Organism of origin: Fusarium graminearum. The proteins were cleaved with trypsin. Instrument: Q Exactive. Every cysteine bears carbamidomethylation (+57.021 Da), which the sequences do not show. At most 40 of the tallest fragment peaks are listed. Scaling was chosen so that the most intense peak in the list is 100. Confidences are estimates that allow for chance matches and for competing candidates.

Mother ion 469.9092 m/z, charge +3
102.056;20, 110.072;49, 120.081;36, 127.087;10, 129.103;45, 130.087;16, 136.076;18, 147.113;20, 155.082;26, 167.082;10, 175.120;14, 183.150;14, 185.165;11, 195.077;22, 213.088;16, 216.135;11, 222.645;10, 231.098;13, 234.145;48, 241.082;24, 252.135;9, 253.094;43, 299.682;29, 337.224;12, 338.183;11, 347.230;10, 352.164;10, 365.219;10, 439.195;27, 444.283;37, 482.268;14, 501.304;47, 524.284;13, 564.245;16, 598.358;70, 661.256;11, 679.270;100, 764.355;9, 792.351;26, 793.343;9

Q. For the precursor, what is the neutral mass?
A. Taking the proton mass 1.00728 off the m/z and then multiplying by 3 gives 1406.706 Da.

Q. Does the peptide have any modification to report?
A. The answer is no.

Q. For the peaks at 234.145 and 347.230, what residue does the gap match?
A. The residue mass of leucine or isoleucine (L/I) is 113.084, which matches the gap of 113.085.

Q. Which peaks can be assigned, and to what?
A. a1+ (102.056); imm(H) (110.072); PG-CO internal (127.087); y1-H2O+ (129.103); y1-NH3+ (130.087); y1+ (147.113); PG internal (155.082); y2-H2O+ (216.135); y4++ (222.645); a2+ (231.098); y2+ (234.145); b2-H2O+ (241.082); PGP internal (252.135); HD internal (253.094); y6++ (299.682); y3+ (347.230); VHD internal (352.164); LPGP internal (365.219); SVHD internal (439.195); y4+ (444.283); y9++ (482.268); y5+ (501.304); b5-H2O+ (564.245); y6+ (598.358); b6-H2O+ (679.270); b7-H2O+ (792.351)

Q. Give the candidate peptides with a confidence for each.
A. EESVHDLPGPLSK 0.99

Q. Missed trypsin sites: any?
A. No, none.